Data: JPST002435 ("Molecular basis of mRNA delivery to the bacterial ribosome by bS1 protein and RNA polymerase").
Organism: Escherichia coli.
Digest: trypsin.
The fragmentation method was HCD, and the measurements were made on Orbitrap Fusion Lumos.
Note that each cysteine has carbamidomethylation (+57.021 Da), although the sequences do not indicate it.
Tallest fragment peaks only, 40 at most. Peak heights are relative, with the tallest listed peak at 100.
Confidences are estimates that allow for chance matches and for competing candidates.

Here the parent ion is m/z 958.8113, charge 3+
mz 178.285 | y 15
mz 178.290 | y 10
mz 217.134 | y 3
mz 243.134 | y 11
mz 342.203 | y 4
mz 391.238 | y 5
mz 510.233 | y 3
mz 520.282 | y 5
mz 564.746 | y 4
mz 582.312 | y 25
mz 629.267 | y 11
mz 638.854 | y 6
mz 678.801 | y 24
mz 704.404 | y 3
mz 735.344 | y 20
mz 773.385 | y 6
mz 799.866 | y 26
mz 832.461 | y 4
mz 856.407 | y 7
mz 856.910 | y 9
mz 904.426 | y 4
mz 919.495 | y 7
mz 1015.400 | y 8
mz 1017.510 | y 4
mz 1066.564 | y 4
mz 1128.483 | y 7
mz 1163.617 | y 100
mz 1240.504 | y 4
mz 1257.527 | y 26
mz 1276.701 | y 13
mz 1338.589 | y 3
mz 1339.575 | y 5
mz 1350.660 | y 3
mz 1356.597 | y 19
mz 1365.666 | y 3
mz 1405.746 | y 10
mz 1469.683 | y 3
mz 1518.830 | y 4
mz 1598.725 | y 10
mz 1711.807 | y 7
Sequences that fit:
* ANAGGGVEDEDIEVLELPFSQALEMIK, probability 99%
Modified residues: none
Formula: C125H200N30O45S
Calculated monoisotopic mass: 2873.4005 Da
Precursor error: +4.0 ppm
Intensity explained: 66%
Cleavages seen: 13 of 26
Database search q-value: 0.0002
Species: Escherichia coli
Annotated peaks: 1163.62 y10; 1257.53 b13; 582.31 y10^2; 1356.60 b14; 1276.70 y11; 243.13 int. IE; 1405.75 y12; 1598.73 b16; 1015.40 b11; 919.50 y8; 1711.81 b17; 1128.48 b12; 638.85 y11^2; 520.28 y4; 1339.58 b14-NH3; 391.24 y3; 832.46 y7; 1066.56 y9; 1518.83 y13; 1240.50 b13-NH3; 342.20 int. IEV; 1469.68 b15; 510.23 b7-NH3; 704.40 y6; 1338.59 b14-H2O